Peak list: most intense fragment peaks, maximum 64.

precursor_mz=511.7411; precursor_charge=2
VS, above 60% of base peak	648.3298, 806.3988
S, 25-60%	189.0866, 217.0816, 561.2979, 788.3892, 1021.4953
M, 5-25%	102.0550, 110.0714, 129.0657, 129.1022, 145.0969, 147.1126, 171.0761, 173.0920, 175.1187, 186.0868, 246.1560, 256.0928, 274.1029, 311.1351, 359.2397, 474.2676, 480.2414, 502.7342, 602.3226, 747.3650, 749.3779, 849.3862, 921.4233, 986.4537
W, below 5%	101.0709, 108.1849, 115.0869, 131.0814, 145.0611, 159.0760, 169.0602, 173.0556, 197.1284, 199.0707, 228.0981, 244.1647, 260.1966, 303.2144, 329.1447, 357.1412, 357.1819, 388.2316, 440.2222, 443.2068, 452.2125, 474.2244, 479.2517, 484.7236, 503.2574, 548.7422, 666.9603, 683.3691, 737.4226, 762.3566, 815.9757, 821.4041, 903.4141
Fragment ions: internal-GT-CO 131.08, internal-DG-CO 145.06, internal-GT 159.08, internal-DG 173.06, y1 175.12, a2 189.09, b2-H2O 199.07, b2 217.08, y2 246.16, b3-H2O 256.09, b3 274.10, b4-H2O 357.14, y3 359.24, y9-H2O++ 452.21, y4 474.27, precursor-H2O++ 502.73, y5 561.30, y6 648.33, y7 749.38, y8-H2O 788.39, y8 806.40, y9-H2O 903.41, y9 921.42
Assignment: TDGTSSDLAR
How sure: secure
PTMs: none; Elemental formula: C39H67N13O19; Calculated mass: 1021.4676 Da; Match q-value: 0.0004; Protein match: FIP1[V]-like protein (LOC107808408, A0A1S4BHU0); Order not shown by the fragments: none

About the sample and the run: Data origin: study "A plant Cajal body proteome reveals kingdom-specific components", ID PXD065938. Organism of origin: Nicotiana benthamiana. Experimental condition: material: leaf nuclear fractions and isolated Cajal bodies; extract: fluorescence-activated sorted nuclei and particles, crosslink reversed; method: label-free, Orbitrap Exploris 480, top20 HCD; pooled peak list. Cleavage enzyme: trypsin. Fragments with a clear isotope pattern were recalculated as singly charged ions.